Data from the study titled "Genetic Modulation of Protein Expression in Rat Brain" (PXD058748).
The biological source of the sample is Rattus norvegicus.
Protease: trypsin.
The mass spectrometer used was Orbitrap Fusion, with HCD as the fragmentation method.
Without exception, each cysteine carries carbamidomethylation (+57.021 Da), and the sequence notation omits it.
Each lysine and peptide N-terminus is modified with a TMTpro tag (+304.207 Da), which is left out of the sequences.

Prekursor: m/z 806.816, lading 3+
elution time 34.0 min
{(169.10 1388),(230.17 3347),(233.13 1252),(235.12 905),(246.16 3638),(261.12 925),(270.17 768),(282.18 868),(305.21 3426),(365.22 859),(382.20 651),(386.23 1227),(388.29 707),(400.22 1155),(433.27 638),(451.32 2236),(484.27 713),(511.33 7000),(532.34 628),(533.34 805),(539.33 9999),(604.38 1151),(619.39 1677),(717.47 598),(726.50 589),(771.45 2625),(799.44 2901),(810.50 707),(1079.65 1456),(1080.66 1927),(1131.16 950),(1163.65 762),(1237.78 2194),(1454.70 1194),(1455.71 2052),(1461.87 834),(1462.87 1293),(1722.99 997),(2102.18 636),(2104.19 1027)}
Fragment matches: y1 at 451.32; y5 at 1237.78; y5++ at 619.39; y9++ at 810.50; b2 at 539.33; b2++ at 270.17; b4 at 799.44; b4++ at 400.22; b6++ at 484.27; b8-H2O at 1163.65; a2 at 511.33; a4 at 771.45; PA internal at 169.10; PY-CO internal at 233.13; HP internal at 235.12; PY internal at 261.12; PAL internal at 282.18; whole tag at 305.21
Best candidate: PHPYPALTPEQKK
Confidence in the match: highly likely, 90%
Formula: C94[13C]21H183N21[15N]6O28
Monoisotopic mass: 2417.4253 Da
Matched intensity: 60%
Cleavages seen: 5 of 12
Measured neutral mass: 2417.426 Da
Order not fixed by the main ion series: P1-H2, P3-Y4, P5-A6, L7-T8, P9-K12